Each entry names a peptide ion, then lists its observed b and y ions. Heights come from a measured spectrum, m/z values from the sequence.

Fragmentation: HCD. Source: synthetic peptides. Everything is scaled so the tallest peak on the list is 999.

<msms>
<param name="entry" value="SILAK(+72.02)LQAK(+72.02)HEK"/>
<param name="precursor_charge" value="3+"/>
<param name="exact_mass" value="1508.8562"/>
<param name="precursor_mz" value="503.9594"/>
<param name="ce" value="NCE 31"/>
<x>147.1128 201.1234 207.1108 276.1554 314.2074 385.2445 413.2143 449.2738 463.2587 563.3168 598.8353 613.3304 655.3774 684.3675 711.9194 812.4261 897.5404 925.5101 1125.6262</x>
<i>782 952 150 328 257 999 292 35 208 693 726 225 967 499 35 577 19 786 145</i>
<annotation>"y1" "b2" "y3++" "y2" "b3" "b4" "y3" "b8++" "y7++" "y8++" "y9++" "y4" "y10++" "y5" "y11++" "y6" "b8" "y7" "y8"</annotation>
</msms>

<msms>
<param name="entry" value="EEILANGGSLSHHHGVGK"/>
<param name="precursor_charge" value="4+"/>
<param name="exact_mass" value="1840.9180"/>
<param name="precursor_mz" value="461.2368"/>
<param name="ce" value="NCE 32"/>
<x>147.1128 204.1343 249.1452 259.0925 303.2027 317.6746 324.5105 353.5212 360.2242 372.1765 372.5284 386.2041 391.5355 429.7201 453.2289 485.2606 486.2621 497.2831 529.7781 556.2977 558.2889 586.7996 634.3420 643.8210 670.3406 673.3284 679.3396 727.3621 741.8578 771.4009 858.4329 971.5170 1058.5490 1115.5704</x>
<i>575 540 164 602 109 130 5 101 300 382 96 148 177 490 375 112 280 247 285 60 653 999 263 10 11 14 16 56 14 90 156 29 32 12</i>
<annotation>"y1" "y2" "y5++" "b2" "y3" "y6++" "y9+++" "y10+++" "y4" "b3" "y11+++" "y7++" "y12+++" "y8++" "y14+++" "b4" "y9++" "y5" "y10++" "b5" "y11++" "y12++" "y6" "y13++" "b6" "b13++" "y14++" "b7" "b14++" "y7" "y8" "y9" "y10" "y11"</annotation>
</msms>

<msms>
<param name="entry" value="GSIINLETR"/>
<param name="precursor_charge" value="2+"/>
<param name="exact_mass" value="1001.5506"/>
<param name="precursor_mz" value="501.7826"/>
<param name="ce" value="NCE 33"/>
<x>145.0608 175.1190 258.1448 276.1666 371.2289 373.2138 405.2092 485.2718 518.2933 632.3362 727.3985 745.4203 858.5043</x>
<i>25 288 175 241 26 20 139 33 197 999 11 842 97</i>
<annotation>"b2" "y1" "b3" "y2" "b4" "y6++" "y3" "b5" "y4" "y5" "b7" "y6" "y7"</annotation>
</msms>

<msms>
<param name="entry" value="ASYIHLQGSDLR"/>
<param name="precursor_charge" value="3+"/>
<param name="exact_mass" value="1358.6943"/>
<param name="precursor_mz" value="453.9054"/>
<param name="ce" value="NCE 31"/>
<x>159.0764 175.1190 288.2030 322.1397 463.2462 519.7881 547.2834 593.2986 601.3198 644.8359 675.3420 788.4261 925.4850 957.4789 1038.5691 1201.6324</x>
<i>377 917 999 23 540 213 208 37 147 106 283 322 343 14 30 16</i>
<annotation>"b2" "y1" "y2" "b3" "y8++" "y9++" "y5" "b11++" "y10++" "y11++" "y6" "y7" "y8" "b9" "y9" "y10"</annotation>
</msms>

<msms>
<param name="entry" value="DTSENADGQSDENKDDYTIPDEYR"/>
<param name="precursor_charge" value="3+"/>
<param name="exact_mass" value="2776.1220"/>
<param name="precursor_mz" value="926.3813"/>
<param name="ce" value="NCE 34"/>
<x>175.1190 217.0819 338.1823 340.1559 467.2249 582.2518 618.2366 679.3046 792.3887 893.4363 930.4001 1022.9402 1056.4996 1171.5266 1286.5536 1414.6486</x>
<i>161 186 258 56 216 83 22 999 162 164 33 27 159 97 149 48</i>
<annotation>"y1" "b2" "y2" "y5++" "y3" "y4" "b6" "y5" "y6" "y7" "y15++" "y17++" "y8" "y9" "y10" "y11"</annotation>
</msms>

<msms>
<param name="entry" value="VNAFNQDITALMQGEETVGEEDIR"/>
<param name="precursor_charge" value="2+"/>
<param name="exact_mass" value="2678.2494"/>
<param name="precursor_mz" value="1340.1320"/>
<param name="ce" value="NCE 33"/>
<x>175.1190 214.1186 285.1557 288.2030 718.3366 1361.6179 1492.6584 1777.8273</x>
<i>693 219 355 999 579 299 435 279</i>
<annotation>"y1" "b2" "b3" "y2" "y6" "y12" "y13" "y16"</annotation>
</msms>

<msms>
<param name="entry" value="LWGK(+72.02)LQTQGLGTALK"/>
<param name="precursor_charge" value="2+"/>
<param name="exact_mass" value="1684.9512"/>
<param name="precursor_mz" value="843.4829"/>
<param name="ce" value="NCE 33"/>
<x>147.1128 260.1969 300.1707 331.2340 357.1921 432.2816 489.3031 557.3082 599.3350 602.3872 659.4086 670.3923 770.4301 787.4672 798.4509 888.5149 1016.5735 1129.6576 1329.7737 1386.7952</x>
<i>228 180 476 161 104 93 321 324 55 144 523 56 183 155 60 648 755 985 101 999</i>
<annotation>"y1" "y2" "b2" "y3" "b3" "y4" "y5" "b4" "b10++" "y6" "y7" "b5" "b14++" "y8" "b6" "y9" "y10" "y11" "y12" "y13"</annotation>
</msms>

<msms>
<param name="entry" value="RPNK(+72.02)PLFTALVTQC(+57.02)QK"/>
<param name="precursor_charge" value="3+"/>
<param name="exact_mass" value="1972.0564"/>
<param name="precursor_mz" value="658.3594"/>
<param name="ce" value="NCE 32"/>
<x>147.1128 275.1714 284.6637 333.1901 389.7321 463.2664 513.7902 524.7764 549.3087 568.3202 598.3106 605.8508 665.3729 778.4570 860.4586 876.4608 913.9827 925.5254 1026.5731 1048.5455 1097.6102 1195.6140 1210.6942</x>
<i>999 114 388 774 228 304 369 193 581 667 96 225 397 793 57 99 185 289 167 13 847 20 187</i>
<annotation>"y1" "y2" "b4++" "b5++" "b6++" "b7++" "b8++" "y9++" "b9++" "b4" "y10++" "b10++" "b5" "b6" "y14++" "y7" "b15++" "b7" "b8" "y9" "b9" "y10" "b10"</annotation>
</msms>

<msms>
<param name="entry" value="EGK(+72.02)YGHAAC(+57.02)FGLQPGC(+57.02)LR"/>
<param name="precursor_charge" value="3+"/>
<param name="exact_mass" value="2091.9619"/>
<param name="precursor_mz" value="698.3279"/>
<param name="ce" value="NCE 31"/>
<x>175.1190 187.0713 288.2030 387.1874 408.1878 448.2337 523.7216 550.2507 602.3079 639.8077 675.3263 744.3311 772.3665 815.3682 886.4053 900.4720 982.4669 1250.5259</x>
<i>999 827 308 550 97 4 9 69 14 7 9 141 114 107 243 179 47 193</i>
<annotation>"y1" "b2" "y2" "b3" "b7++" "y3" "b9++" "b4" "y5" "y11++" "y12++" "b6" "y14++" "b7" "b8" "y8" "y17++" "b11"</annotation>
</msms>

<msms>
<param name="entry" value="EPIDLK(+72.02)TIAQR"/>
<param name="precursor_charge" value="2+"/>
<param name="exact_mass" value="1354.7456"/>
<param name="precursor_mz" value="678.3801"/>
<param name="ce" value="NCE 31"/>
<x>175.1190 227.1026 303.1775 374.2146 394.7349 451.2769 455.2137 487.2987 508.7904 565.3324 568.2977 588.3464 591.3243 613.8588 768.4138 788.4625 869.4615 901.5466 1016.5735 1129.6576</x>
<i>674 87 267 650 37 52 73 461 4 14 35 999 101 128 11 918 3 416 758 129</i>
<annotation>"y1" "b2" "y2" "y3" "y6++" "y7++" "b4" "y4" "y8++" "y9++" "b5" "y5" "b10++" "y10++" "b6" "y6" "b7" "y7" "y8" "y9"</annotation>
</msms>

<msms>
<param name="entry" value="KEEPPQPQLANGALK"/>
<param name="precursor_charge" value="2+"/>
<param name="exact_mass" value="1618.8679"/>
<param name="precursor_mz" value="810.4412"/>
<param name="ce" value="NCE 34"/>
<x>147.1128 258.1448 260.1969 387.1874 388.2554 456.2691 467.7351 484.2402 502.2984 524.2771 568.8248 573.3355 617.3511 645.3279 680.8464 686.4196 709.3515 911.5309 1039.5895 1047.5470 1118.5841 1136.6422 1233.6949 1360.6855 1473.7697 1491.7802</x>
<i>231 163 207 360 84 49 59 53 149 68 77 129 884 101 49 97 313 851 77 63 48 462 999 104 56 72</i>
<annotation>"y1" "b2" "y2" "b3" "y4" "y9++" "b8++" "b4" "y5" "b9++" "y11++" "y6" "y12++" "b12++" "b13++" "y7" "b6" "y9" "y10" "b9" "b10" "y11" "y12" "b13" "b14" "y14"</annotation>
</msms>

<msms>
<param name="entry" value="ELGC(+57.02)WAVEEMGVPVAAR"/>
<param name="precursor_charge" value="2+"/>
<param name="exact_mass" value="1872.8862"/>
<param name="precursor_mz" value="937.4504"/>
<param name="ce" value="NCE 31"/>
<x>175.1190 243.1339 246.1561 300.1554 317.1932 460.1860 465.2473 513.3143 579.3028 612.3828 646.2654 669.4042 717.3025 800.4447 816.3709 816.3871 929.4873 945.4135 1058.5299 1157.5983 1205.4966 1228.6354 1262.5181 1414.7147 1458.6392 1574.7454 1631.7668</x>
<i>428 96 206 64 264 68 18 999 63 100 72 284 118 313 19 19 376 4 906 503 10 379 6 278 8 28 57</i>
<annotation>"y1" "b2" "y2" "b3" "y3" "b4" "y9++" "y5" "y11++" "y6" "b5" "y7" "b6" "y8" "b7" "y15++" "y9" "b8" "y10" "y11" "b10" "y12" "b11" "y13" "b13" "y14" "y15"</annotation>
</msms>